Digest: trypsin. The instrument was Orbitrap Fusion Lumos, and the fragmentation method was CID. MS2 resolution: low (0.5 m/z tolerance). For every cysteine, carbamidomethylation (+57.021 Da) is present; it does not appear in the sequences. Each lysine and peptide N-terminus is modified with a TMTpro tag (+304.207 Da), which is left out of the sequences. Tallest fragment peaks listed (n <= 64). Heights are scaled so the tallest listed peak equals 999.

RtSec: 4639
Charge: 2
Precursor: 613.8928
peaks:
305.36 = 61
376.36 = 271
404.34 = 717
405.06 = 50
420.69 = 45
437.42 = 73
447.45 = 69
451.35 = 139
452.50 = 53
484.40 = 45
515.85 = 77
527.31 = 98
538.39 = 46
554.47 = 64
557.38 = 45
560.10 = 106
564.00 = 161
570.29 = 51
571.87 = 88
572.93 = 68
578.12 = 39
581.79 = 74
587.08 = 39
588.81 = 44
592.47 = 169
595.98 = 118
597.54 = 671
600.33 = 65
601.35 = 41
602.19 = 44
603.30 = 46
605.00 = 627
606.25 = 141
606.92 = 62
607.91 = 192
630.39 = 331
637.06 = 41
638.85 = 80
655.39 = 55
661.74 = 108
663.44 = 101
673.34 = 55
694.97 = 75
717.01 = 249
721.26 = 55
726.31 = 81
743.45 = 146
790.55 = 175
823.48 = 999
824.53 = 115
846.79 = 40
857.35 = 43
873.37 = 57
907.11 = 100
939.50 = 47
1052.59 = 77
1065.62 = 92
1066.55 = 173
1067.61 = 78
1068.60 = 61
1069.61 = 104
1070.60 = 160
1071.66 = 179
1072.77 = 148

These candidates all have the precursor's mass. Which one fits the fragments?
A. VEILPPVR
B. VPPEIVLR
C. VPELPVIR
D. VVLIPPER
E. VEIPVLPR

Best fit: C

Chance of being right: 0.99
Fragment assignments: 484.40 (y4) | 597.54 (y5) | 823.48 (y7) | 404.34 (b1) | 630.39 (b3) | 743.45 (b4) | 939.50 (b6) | 1052.59 (b7) | 376.36 (a1) | 605.00 (parent-H2O(2+)) | 824.53 (y7 M+1)